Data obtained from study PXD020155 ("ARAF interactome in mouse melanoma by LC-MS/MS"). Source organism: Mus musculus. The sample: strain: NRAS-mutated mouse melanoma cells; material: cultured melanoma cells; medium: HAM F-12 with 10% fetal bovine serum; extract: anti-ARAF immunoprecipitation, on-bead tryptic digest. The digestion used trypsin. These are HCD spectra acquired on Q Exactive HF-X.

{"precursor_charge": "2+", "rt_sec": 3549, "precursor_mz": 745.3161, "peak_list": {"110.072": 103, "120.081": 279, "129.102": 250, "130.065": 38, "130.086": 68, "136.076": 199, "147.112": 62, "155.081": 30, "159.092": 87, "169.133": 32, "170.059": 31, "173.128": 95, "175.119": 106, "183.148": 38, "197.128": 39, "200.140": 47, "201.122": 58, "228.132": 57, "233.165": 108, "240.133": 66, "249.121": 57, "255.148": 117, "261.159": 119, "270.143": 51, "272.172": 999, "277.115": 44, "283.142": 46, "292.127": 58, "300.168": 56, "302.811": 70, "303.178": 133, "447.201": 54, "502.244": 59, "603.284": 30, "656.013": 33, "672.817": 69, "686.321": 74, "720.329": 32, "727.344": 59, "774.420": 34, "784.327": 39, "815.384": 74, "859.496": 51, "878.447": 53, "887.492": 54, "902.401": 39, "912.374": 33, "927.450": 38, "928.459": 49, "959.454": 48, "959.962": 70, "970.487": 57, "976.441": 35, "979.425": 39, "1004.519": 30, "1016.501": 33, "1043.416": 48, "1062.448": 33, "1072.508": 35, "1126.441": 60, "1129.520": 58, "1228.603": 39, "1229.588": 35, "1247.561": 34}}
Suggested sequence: WLM[Oxidation]MQSYM[Oxidation]DPR
Reliability: confident, 98%
Molecular formula: C64H96N16O19S3; Precursor error: -1.6 ppm; Explained intensity: 36%; From protein: Protein PRRC2C (Prrc2c, Q3TLH4); Location: 713-723; Measured neutral mass: 1488.618 Da
Marked peaks: imm. Y = 136.076, imm. W = 159.092, y1 = 175.119, y2-17 = 255.148, y2 = 272.172, b2 = 300.168, b3 = 447.201, y6-64 = 720.329, y6 = 784.327, y7 = 912.374, y8-64 = 979.425, y8 = 1043.416
Probable second peptide in the scan: IFVGGLSPDTPEEK (2+), giving y1 = 147.112, b2 = 261.159, y4 = 502.244, y8 = 902.401, y10 = 1072.508, y12 = 1228.603